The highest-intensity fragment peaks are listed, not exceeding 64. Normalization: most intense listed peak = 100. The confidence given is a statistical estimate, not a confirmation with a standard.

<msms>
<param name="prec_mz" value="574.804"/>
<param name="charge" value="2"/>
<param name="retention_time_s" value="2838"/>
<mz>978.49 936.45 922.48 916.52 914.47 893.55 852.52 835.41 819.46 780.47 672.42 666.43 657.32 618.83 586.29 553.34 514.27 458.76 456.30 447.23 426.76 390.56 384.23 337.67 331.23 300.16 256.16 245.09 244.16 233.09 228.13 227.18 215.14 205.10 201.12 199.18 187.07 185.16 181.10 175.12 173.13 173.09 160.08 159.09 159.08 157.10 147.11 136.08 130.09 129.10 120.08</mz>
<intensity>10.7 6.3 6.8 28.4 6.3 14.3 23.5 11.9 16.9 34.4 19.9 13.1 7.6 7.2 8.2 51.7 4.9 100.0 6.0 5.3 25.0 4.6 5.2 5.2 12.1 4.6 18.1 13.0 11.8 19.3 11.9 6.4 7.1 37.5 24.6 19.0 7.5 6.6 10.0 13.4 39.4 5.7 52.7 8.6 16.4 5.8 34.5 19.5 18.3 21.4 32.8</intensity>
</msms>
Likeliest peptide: MTPM[Oxidation]LLDALK (0.98)
Matched intensity: 41%; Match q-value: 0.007; Protein match: Zygote defective protein 9 (zyg-9, G5EEM5); Neutral mass: 1147.593 Da; Residues whose order the peaks leave open: M1-T2, L5-D7, A8-L9
Ions assigned: 147.11 y1 | 331.23 y3 | 672.42 y6 | 819.46 y7 | 916.52 y8 | 458.76 y8(2+) | 233.09 b2 | 129.10 y1-H2O | 130.09 y1-NH3 | 852.52 y8-CH4SO | 426.76 y8-CH4SO(2+) | 205.10 a2 | 586.29 internal PM[Oxidation]LLD | 657.32 internal PM[Oxidation]LLDA

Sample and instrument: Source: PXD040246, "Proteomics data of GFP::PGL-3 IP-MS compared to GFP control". The sample under study is from Caenorhabditis elegans. Digestion: trypsin. MS2 spectra: HCD, acquired on Orbitrap Exploris 480.